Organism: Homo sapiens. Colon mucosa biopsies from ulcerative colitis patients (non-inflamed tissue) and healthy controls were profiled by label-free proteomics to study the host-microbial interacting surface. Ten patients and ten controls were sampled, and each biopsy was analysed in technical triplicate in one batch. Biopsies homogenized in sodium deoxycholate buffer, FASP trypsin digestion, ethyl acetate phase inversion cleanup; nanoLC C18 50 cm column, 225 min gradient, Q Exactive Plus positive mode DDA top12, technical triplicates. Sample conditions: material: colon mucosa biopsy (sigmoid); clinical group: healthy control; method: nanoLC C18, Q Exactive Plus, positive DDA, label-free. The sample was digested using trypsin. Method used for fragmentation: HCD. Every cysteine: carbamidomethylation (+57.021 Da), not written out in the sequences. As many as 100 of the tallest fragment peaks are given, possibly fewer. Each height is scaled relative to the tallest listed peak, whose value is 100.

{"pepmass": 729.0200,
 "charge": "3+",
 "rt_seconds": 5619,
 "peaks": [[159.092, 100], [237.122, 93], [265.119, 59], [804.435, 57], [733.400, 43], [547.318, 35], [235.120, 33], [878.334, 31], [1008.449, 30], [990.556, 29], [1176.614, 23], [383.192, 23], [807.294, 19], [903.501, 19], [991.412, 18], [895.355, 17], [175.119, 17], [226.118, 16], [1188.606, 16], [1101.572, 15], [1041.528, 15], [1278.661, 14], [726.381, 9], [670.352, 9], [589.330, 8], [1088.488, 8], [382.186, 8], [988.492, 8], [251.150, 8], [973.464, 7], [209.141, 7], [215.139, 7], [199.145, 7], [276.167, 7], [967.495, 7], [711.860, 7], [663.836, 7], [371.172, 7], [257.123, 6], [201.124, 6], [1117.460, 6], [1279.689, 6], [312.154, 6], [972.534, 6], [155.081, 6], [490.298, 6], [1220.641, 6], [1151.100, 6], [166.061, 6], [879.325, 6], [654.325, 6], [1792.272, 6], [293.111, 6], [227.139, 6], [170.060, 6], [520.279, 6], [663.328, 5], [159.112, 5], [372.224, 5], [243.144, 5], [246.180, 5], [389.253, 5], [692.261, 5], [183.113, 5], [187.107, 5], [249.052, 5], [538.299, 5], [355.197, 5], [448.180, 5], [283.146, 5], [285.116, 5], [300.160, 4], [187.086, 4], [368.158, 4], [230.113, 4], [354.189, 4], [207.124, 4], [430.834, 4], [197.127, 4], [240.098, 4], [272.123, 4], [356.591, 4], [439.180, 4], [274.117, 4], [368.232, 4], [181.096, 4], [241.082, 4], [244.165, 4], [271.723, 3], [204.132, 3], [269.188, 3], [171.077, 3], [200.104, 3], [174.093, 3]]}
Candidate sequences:
1. QEQAHDDAIWSVAWGTNKK as its M+1 isotope (very likely, 90%)
PTMs: none
Chemical formula: C96H142N28O31
Intensity explained: 42%
Observed mass: 2184.038 Da (M+1 peak)
Order taken from the database: Q1-A8, W10-S11, N17-K19
Ions assigned:
- immonium W, 159.092
- SV-CO internal, 159.112
- SV internal, 187.107
- QA internal, 200.104
- a2, 230.113
- b2-H2O, 240.098
- b2-NH3, 241.082
- NK internal, 243.144
- WS internal, 274.117
- b3-H2O, 368.158
- y3-NH3, 372.224
- y3, 389.253
- b8-H2O 2+, 439.180
- b8 2+, 448.180
- y4, 490.298
- y5, 547.318
- b6-NH3, 692.261
- y6, 733.400
- y7, 804.435
- b7-NH3, 807.294
- b8-NH3, 878.334
- b8, 895.355
- y8, 903.501
- y9-H2O, 972.534
- b9-NH3, 991.412
- b9, 1008.449
- y10, 1176.614